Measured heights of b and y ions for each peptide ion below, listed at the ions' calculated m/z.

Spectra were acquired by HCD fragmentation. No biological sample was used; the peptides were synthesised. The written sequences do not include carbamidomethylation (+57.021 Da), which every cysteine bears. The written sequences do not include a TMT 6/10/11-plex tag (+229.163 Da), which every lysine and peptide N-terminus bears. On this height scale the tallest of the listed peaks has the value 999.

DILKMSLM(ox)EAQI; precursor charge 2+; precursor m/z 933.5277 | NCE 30
260.16;50 = y2
345.20;200 = b1
458.28;80 = b2
571.37;70 = b3
573.85;80 = b6++
630.39;150 = b7++
703.91;140 = b8++
768.43;500 = b9++
803.95;759 = b10++
867.98;999 = b11++
928.62;60 = b4
1059.66;50 = b5
1259.78;70 = b7

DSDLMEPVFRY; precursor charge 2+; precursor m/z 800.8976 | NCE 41
182.08;20 = y1
338.18;60 = y2
345.20;230 = b1
432.23;70 = b2
485.25;60 = y3
547.26;999 = b3
584.32;20 = y4
660.34;709 = b4
681.37;549 = y5
710.36;40 = b10++
791.38;539 = b5
810.41;40 = y6
920.42;709 = b6
941.45;60 = y7
1017.48;90 = b7
1054.54;290 = y8
1116.54;50 = b8
1169.57;30 = y9
1256.60;180 = y10
1263.61;30 = b9

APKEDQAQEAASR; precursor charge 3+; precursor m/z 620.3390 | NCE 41
175.12;739 = y1
262.15;80 = y2
301.21;729 = b1
333.19;100 = y3
378.26;60 = b3++
404.23;340 = y4
442.78;180 = b4++
500.30;999 = b5++
533.27;90 = y5
564.33;270 = b6++
599.85;280 = b7++
661.33;130 = y6
663.87;230 = b8++
728.40;310 = b9++
731.38;60 = y11++
732.36;190 = y7
763.91;130 = b10++
779.90;849 = y12++
799.43;80 = b11++
842.95;140 = b12++
860.42;659 = y8
975.45;170 = y9
1104.49;100 = y10

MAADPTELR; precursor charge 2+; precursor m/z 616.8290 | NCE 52
175.12;999 = y1
288.20;709 = y2
361.21;460 = b1
417.25;30 = y3
432.25;440 = b2
503.28;250 = b3
518.29;30 = y4
615.35;460 = y5
618.31;709 = b4
715.36;20 = b5
816.41;20 = b6

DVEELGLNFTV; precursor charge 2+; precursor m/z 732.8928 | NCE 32
118.09;30 = y1
219.13;250 = y2
345.20;30 = b1
366.20;30 = y3
444.27;50 = b2
573.31;130 = b3
702.35;460 = b4
815.43;400 = b5
872.46;999 = b6
985.54;380 = b7
1099.58;400 = b8
1246.65;50 = b9

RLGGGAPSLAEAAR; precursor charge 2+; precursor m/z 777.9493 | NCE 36
175.12;999 = y1
246.16;80 = y2
317.19;719 = y3
386.27;500 = b1
419.76;40 = b7++
446.24;50 = y4
463.27;200 = b8++
499.36;30 = b2
517.27;70 = y5
519.82;340 = b9++
555.34;480 = b10++
556.38;40 = b3
613.40;30 = b4
619.86;919 = b11++
630.36;60 = y6
655.37;420 = b12++
670.42;40 = b5
690.89;280 = b13++
741.46;120 = b6
814.44;190 = y8
925.54;90 = b8
942.50;40 = y10
999.52;70 = y11
1038.63;70 = b9
1056.54;250 = y12
1109.66;60 = b10
1169.63;480 = y13
1238.71;220 = b11
1309.74;40 = b12
1380.78;200 = b13